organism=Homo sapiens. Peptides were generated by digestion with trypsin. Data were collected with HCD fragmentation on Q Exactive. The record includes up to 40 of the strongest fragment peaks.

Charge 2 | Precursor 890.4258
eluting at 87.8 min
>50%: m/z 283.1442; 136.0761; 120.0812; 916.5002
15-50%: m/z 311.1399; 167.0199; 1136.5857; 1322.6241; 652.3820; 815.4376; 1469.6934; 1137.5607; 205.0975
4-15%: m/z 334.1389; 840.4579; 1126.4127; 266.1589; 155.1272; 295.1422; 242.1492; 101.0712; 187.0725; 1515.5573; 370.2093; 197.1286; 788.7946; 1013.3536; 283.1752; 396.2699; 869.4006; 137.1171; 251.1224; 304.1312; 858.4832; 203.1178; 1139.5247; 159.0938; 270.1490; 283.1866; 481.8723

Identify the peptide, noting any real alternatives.
1. YFFGEGYTYGAQLQK[+8.0142] (prob. 99%)

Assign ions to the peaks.
ion	m/z
a2	283.1442
imm(Y)	136.0761
imm(F)	120.0812
y8	916.5002
b2	311.1399
y10	1136.5857
y6	652.3820
internal FG	205.0975
internal FGE	334.1389
y2-NH3	266.1589
y1	155.1272
internal FF	295.1422
internal QL	242.1492
imm(Q)	101.0712
internal GE	187.0725
internal QLQ	370.2093
y3	396.2699
y1-H2O	137.1171
y2	283.1866

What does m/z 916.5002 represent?
For m/z 916.5002, the assignment is y8: the last 8 residues (TYGAQLQK), charge 1+.

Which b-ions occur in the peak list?
b2.